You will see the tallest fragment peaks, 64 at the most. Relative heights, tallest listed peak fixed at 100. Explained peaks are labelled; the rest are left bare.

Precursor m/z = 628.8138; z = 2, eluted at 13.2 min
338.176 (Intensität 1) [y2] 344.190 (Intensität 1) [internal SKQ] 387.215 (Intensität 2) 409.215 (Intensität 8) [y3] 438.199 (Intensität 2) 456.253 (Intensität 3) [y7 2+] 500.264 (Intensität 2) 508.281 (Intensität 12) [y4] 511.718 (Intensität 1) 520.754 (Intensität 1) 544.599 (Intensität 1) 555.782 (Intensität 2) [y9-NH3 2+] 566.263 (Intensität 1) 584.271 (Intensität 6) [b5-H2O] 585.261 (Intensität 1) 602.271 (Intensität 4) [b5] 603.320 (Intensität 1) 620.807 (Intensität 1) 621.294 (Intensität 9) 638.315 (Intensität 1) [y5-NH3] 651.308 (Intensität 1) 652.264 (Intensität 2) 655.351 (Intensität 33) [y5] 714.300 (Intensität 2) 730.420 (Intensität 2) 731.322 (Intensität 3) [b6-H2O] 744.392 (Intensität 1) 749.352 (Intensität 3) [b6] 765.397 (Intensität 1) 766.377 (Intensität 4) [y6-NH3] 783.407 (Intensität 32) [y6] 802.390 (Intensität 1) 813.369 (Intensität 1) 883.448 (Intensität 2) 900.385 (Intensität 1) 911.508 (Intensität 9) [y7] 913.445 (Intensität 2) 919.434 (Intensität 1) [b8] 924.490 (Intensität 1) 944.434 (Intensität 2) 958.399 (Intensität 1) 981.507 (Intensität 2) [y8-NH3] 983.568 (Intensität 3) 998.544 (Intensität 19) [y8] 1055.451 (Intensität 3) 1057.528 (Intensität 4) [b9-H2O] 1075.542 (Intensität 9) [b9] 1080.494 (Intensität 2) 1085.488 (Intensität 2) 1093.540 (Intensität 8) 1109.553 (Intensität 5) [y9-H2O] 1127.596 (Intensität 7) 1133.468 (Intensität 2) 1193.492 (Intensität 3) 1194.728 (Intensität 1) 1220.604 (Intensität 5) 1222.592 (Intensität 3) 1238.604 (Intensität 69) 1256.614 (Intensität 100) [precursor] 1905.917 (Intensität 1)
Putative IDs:
* EESKQFVARY (confidence 0.99)
Calculated mass: 1255.6197 Da
Mass error: -5.3 ppm
Bonds covered: 8 of 9
From protein: Protein mono-ADP-ribosyltransferase PARP9 (PARP9, Q8IXQ6)
Protein positions: 163-172
Neutral mass: 1255.613 Da
Order not fixed by the main ion series: none

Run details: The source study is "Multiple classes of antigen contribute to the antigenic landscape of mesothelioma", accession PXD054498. Taxon: Homo sapiens. Sample details: material: pleural effusion cells; clinical group: epithelioid malignant pleural mesothelioma; extract: HLA class I peptides (W6/32 immunoprecipitation). Note that the peptides were measured with no protease digestion. Source instrument: Bruker Daltonics timsTOF series.